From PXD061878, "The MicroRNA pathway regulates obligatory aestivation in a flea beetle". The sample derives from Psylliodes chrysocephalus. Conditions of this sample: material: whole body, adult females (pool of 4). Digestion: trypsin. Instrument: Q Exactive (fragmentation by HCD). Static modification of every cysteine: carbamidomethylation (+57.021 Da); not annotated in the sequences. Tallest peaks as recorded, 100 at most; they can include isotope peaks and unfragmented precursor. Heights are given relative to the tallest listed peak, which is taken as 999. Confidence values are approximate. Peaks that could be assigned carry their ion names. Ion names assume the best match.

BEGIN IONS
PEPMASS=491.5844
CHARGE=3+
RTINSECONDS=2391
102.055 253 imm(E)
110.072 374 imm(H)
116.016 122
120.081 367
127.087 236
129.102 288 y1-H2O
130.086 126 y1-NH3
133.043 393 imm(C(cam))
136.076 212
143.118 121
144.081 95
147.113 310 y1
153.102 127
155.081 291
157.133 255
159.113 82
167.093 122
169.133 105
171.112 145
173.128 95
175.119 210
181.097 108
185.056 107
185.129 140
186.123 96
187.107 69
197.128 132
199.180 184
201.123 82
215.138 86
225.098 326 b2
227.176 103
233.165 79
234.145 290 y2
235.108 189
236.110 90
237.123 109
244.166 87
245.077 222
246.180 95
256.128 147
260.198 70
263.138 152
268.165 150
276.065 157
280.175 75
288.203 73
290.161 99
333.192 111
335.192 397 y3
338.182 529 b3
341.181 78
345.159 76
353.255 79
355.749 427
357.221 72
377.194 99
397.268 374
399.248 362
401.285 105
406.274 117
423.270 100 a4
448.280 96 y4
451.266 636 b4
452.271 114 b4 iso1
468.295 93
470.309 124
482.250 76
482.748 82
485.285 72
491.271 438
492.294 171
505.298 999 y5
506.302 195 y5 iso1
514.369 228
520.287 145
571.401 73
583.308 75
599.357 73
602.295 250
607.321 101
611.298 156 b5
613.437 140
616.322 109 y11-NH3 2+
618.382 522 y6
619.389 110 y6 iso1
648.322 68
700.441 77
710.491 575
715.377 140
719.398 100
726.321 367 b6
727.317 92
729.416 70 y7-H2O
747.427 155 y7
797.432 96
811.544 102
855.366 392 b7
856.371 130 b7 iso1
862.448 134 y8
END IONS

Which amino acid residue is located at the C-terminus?
K, that is, lysine.

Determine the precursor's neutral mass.
Computed: 1471.731 Da. Method: (m/z − 1.00728) × 3.

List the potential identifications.
HSLLCDELGLTSK - 99%

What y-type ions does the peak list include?
y1, y2, y3, y4, y5, y6, y7 and y8.

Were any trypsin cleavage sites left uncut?
No missed sites.

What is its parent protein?
Uncharacterized protein (PSYICH_LOCUS15105, A0A9P0GMM2), residues 48 to 60.

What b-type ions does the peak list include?
b2, b3, b4, b5, b6 and b7.